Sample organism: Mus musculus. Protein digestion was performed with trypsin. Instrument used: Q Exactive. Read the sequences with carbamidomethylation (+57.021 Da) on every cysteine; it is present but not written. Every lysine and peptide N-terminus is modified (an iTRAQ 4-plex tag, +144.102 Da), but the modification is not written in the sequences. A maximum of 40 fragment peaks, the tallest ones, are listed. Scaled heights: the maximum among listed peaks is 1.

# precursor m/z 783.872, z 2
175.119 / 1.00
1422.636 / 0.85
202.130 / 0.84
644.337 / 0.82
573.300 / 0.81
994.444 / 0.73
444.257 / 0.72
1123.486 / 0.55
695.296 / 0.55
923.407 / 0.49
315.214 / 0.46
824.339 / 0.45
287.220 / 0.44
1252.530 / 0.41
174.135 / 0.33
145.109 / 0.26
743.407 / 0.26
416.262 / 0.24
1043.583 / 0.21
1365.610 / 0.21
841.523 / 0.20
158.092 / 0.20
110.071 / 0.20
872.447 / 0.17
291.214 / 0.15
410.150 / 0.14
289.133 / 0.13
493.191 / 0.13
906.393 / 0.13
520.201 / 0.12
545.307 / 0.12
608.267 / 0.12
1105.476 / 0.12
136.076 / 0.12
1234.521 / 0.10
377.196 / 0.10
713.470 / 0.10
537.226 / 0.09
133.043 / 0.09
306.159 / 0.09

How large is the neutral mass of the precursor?
By the relation M = (m/z − 1.00728) × 2, M is 1565.729 Da.

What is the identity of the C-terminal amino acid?
R (arginine).

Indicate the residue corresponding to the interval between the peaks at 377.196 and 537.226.
The gap amounts to 160.030; the matching residue is cysteine (C) with carbamidomethylation at residue mass 160.031.

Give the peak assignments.
175.119	y1
202.130	b1
644.337	b5
573.300	b4
994.444	y9
444.257	b3
1123.486	y10
695.296	y6
923.407	y8
315.214	b2
824.339	y7
287.220	a2
1252.530	y11
174.135	a1
145.109	cleaved tag
743.407	b6
416.262	a3
1365.610	y12
158.092	y1-NH3
872.447	b7
289.133	y2-NH3
520.201	y4-NH3
545.307	a4
608.267	y5
1105.476	y10-H2O
1234.521	y11-H2O
377.196	y3
537.226	y4
133.043	imm(C(cam))
306.159	y2

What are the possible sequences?
GLEEAVESACAMR
Conf.: 99%
Competing matches: none found

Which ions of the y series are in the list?
y1, y2, y3, y4, y5, y6, y7, y8, y9, y10, y11 and y12.

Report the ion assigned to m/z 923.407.
Peak at m/z 923.407, assigned y8: the last 8 residues (VESACAMR), charge 1+.

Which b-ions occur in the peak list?
b1, b2, b3, b4, b5, b6 and b7.